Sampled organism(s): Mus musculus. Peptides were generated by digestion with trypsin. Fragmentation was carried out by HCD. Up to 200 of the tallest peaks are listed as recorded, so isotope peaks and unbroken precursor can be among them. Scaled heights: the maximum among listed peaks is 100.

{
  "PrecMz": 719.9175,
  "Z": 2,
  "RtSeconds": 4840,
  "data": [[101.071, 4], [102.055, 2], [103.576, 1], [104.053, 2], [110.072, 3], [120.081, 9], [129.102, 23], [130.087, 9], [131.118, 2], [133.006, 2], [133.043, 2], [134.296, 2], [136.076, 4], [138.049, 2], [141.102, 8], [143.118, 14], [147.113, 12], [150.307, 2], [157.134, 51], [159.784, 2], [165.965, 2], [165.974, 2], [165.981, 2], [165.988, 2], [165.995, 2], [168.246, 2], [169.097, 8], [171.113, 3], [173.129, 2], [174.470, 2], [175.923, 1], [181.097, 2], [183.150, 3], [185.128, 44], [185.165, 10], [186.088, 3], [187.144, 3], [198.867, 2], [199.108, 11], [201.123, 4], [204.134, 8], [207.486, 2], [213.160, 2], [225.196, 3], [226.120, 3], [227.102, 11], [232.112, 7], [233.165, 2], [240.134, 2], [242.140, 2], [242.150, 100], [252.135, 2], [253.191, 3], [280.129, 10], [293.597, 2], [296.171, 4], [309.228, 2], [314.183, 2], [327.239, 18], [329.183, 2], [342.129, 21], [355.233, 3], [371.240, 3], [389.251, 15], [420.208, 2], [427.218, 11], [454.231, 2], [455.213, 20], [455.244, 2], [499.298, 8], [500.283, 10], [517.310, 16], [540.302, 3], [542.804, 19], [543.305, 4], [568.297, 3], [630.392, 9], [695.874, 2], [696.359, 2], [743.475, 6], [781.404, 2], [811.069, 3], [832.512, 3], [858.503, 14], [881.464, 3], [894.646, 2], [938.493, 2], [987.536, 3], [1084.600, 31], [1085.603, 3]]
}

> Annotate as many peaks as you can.
* 147.11 = y1
* 204.13 = y2
* 389.25 = y3
* 517.31 = y4
* 630.39 = y5
* 743.48 = y6
* 858.50 = y7
* 1084.60 = y9
* 542.80 = y9²⁺
* 185.13 = b2
* 242.15 = b3
* 355.23 = b4
* 696.36 = b7
* 129.10 = y1-H2O
* 130.09 = y1-NH3
* 371.24 = y3-H2O
* 499.30 = y4-H2O
* 500.28 = y4-NH3
* 157.13 = a2
* 327.24 = a4
* 143.12 = internal-IG-CO
* 171.11 = internal-IG
* 199.11 = internal-PE-CO
* 227.10 = internal-PE
* 314.18 = internal-QK[Carbamidomethyl]
* 342.13 = internal-PED
* 455.21 = internal-LPED
* 568.30 = internal-PEDLI
* 101.07 = Q immonium
* 102.06 = E immonium
* 543.31 = y9²⁺+i
* 1085.60 = y9+i

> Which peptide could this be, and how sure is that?
- AIGLPEDLIQK[Carbamidomethyl]GK [probable, 90%]

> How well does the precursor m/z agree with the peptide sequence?
theoretical_mz=719.9168; error=+0.9 ppm.

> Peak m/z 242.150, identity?
The peak at m/z 242.150 is assigned to b3, which represents the first 3 residues (AIG), charge 1+.

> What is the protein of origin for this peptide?
Fatty acid-binding protein, liver (Fabp1, P12710), residues 21 to 33.

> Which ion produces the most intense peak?
Peak m/z 242.150 -> b3: the first 3 residues (AIG), charge 1+.